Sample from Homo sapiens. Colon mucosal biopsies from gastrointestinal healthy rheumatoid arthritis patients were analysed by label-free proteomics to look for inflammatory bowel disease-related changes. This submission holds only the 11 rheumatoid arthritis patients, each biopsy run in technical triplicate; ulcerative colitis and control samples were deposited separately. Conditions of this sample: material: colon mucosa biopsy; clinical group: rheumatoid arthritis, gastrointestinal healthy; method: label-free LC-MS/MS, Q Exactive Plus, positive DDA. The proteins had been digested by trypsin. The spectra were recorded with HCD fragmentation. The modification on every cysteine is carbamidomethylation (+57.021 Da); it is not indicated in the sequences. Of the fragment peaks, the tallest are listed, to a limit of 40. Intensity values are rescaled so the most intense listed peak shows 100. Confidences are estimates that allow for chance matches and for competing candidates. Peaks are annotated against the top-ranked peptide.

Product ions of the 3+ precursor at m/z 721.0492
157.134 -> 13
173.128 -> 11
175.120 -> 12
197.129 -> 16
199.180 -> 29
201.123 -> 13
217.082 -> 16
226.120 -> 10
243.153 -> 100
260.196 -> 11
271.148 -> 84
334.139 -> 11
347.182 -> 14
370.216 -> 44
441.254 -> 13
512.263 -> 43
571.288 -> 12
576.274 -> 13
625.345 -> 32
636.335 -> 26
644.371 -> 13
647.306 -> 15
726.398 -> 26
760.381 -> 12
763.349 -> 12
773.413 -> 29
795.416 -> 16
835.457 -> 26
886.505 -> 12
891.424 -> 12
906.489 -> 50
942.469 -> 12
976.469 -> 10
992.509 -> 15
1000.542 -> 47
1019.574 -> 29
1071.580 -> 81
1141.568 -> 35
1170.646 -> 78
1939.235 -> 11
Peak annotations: y2 = 260.196, y7 = 835.457, y8 = 906.489, y9 = 1019.574, b4 = 512.263, b5 = 625.345, b6 = 726.398, b8 = 942.469, b10 = 1141.568, b10 2+ = 571.288, y4-NH3 2+ = 243.153, b3-H2O = 347.182, b7-H2O = 795.416, int ADF = 334.139
Putative IDs: {"HLNFLTSEQALADFAELIK as its M+1 isotope": "90%"}
Molecular formula: C99H154N24O30
Monoisotopic mass: 2159.1263 Da
Share of listed intensity explained: 39%
Backbone bonds with an ion: 8 of 18
Source protein: Lysosomal Pro-X carboxypeptidase (PRCP, P42785)
Residues: 141-159
Organism: Homo sapiens